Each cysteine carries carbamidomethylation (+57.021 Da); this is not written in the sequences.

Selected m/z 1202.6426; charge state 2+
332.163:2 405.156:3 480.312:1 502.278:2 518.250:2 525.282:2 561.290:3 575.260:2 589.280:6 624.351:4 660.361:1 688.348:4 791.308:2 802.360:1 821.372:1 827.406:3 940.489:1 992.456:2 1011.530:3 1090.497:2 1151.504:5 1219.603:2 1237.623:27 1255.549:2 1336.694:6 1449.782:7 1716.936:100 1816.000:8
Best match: WAM(ox)LAVPGILVPEALGYGNW(kyn)VK - 25% or W(ox)AMLAVPGILVPEALGYGNW(kyn)VK - 10%
Same sequence; the site is what is uncertain.
Fragment ions (first sequence):
332.163  int(AM(ox)L)
405.156  b3
518.250  b4
525.282  b5-CH4SO
561.290  a5
589.280  b5
624.351  b6-CH4SO
688.348  b6
827.406  y7
940.489  y8
1011.530  y9
1219.603  y11-H2O
1237.623  y11
1336.694  y12
1449.782  y13
1716.936  y16
1816.000  y17

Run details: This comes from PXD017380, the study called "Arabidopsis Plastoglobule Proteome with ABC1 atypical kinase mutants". In terms of species, the sample is from Arabidopsis thaliana. Sample details: strain: Col-0; time: 2.5 weeks growth; medium: soil, 16 hour photoperiod. Protease: trypsin. Mass spectrometer: Q Exactive.